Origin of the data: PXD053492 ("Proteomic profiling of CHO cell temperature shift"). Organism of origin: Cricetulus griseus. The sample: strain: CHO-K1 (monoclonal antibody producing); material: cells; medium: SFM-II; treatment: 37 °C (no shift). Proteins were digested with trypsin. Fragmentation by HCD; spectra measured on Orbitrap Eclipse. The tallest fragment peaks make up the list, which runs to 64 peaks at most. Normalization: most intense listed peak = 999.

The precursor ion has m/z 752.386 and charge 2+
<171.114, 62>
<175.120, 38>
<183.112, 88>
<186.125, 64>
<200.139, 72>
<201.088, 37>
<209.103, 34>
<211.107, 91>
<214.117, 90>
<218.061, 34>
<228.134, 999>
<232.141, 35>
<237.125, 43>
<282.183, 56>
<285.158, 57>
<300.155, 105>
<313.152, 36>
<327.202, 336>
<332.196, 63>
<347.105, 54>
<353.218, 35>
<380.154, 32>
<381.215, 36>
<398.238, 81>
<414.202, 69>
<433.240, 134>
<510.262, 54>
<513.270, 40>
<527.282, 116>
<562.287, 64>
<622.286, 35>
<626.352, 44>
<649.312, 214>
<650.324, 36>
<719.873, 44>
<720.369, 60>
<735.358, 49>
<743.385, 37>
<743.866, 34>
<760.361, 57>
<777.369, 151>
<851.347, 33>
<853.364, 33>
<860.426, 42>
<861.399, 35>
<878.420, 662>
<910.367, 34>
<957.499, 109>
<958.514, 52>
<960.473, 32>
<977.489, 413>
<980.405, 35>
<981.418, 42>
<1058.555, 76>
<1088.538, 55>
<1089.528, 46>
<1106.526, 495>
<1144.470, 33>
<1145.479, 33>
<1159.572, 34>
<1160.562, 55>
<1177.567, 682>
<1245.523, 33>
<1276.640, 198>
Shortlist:
1. LNVAEVTQSETGQK, probability 99%
Modified residues: none
Elemental formula: C62H106N18O25
Theoretical neutral mass: 1502.7577 Da
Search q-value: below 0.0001
What each peak is: {"171.114": "int(VA)", "186.125": "int(NV-CO)", "200.139": "a2", "201.088": "int(AE)", "211.107": "b2-NH3", "214.117": "int(NV)", "228.134": "b2", "285.158": "int(NVA)", "300.155": "int(VAE)", "327.202": "b3", "332.196": "y3", "381.215": "b4-NH3", "398.238": "b4", "433.240": "y4", "527.282": "b5", "562.287": "y5", "626.352": "b6", "649.312": "y6", "743.385": "p-H2O²⁺", "743.866": "p-NH3²⁺", "777.369": "y7", "861.399": "y8-NH3", "878.420": "y8", "960.473": "y9-NH3", "977.489": "y9", "1106.526": "y10", "1177.567": "y11", "1276.640": "y12"}